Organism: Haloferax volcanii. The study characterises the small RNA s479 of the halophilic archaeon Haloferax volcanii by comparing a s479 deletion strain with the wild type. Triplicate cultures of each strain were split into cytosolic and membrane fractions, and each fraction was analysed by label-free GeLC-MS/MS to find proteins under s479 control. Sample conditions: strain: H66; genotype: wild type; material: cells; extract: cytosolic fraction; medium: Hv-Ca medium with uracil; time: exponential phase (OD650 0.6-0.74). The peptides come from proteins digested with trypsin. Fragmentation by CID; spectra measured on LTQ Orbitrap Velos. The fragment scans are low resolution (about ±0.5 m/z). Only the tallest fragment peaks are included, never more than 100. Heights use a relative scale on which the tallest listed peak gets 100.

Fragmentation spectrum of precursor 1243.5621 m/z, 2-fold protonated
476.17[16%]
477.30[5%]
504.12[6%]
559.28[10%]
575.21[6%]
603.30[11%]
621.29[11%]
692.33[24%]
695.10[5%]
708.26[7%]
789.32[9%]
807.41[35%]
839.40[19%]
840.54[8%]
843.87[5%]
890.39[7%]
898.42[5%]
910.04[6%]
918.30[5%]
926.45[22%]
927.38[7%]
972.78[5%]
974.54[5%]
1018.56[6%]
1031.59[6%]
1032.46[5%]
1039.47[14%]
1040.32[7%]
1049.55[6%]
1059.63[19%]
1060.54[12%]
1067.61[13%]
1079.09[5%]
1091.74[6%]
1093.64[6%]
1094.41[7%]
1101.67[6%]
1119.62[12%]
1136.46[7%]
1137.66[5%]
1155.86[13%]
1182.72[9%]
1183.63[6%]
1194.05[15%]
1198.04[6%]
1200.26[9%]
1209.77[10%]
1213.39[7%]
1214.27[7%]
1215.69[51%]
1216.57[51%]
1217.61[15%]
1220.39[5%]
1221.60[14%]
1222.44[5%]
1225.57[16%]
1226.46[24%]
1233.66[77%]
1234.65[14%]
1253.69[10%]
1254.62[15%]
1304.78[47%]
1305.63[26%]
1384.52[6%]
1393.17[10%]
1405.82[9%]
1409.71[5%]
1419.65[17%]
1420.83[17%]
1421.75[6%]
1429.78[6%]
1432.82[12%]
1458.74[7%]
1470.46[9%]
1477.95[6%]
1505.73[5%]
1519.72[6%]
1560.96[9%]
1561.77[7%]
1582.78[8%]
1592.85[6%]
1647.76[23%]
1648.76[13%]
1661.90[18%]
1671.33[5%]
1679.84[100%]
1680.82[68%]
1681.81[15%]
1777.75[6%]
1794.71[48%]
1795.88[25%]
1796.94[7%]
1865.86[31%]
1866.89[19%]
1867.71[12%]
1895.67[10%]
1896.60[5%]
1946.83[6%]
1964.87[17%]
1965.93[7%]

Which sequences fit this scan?
TFSDAVADPYDAPPLSFTDGEDR, probability 90%

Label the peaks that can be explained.
ion	m/z
y4+	476.17
y7+	839.40
y8+	926.45
y9+	1039.47
y10+	1136.46
y11+	1233.66
y12+	1304.78
y13+	1419.65
y14+	1582.78
y15+	1679.84
y16+	1794.71
y17+	1865.86
y18+	1964.87
y19++	1018.56
b6+	621.29
b8+	807.41
b10+	1067.61
b12+	1253.69
b16+	1647.76
y11-NH3+	1216.57
y16-NH3+	1777.75
y18-H2O+	1946.83
b5-H2O+	504.12
b6-H2O+	603.30
b8-H2O+	789.32
b10-H2O+	1049.55
b14-H2O+	1429.78
a12+	1225.57
y6+ or b7+	692.33
y21++ or y10-NH3+	1119.62
y4+ M+1	477.30
y8+ M+1	927.38
y9+ M+1	1040.32
y11-NH3+ M+1	1217.61
y12+ M+1	1305.63
y13+ M+1	1420.83
b16+ M+1	1648.76
y15+ M+1	1680.82
y16+ M+1	1795.88
y17+ M+1	1866.89
y18+ M+1	1965.93

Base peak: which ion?
m/z 1679.84 = y15+; the last 15 residues (PYDAPPLSFTDGEDR), charge 1+.

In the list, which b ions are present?
b6, b8, b10, b12 and b16.

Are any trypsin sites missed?
None.